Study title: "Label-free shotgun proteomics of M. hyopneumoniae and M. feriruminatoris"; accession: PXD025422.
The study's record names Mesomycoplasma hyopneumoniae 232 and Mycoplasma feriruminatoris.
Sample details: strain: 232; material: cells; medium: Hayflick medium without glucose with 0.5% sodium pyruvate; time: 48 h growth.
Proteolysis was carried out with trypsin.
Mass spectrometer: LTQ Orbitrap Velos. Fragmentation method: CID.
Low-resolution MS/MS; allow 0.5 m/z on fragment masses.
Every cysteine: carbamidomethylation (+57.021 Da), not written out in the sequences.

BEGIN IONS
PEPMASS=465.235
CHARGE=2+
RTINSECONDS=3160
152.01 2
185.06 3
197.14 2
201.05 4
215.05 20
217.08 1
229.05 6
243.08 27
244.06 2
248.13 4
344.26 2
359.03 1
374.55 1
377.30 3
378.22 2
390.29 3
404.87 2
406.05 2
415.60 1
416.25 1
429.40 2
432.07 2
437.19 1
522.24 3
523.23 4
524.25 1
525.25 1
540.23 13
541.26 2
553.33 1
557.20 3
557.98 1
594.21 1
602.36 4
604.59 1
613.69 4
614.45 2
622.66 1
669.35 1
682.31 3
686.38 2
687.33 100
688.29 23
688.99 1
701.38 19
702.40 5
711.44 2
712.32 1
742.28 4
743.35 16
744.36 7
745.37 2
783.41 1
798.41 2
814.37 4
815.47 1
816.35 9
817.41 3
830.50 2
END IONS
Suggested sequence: LEFYETK
Chance of being right: 99%
Formula: C44H64N8O14; Share of listed intensity explained: 65%; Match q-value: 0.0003; Protein: DUF4231 domain-containing protein (mhp086, Q601W5); Protein positions: 95-101
Peaks accounted for: {"a2": 215.05, "b2": 243.08, "y2": 248.13, "y5^2+": 344.26, "y3": 377.30, "b3": 390.29, "y4-18": 522.24, "y4-17": 523.23, "y4-17 isotope": 524.25, "y4": 540.23, "y4 isotope": 541.26, "b5": 682.31, "y5": 687.33, "y5 isotope": 688.29, "y6-18": 798.41, "y6": 816.35, "y6 isotope": 817.41}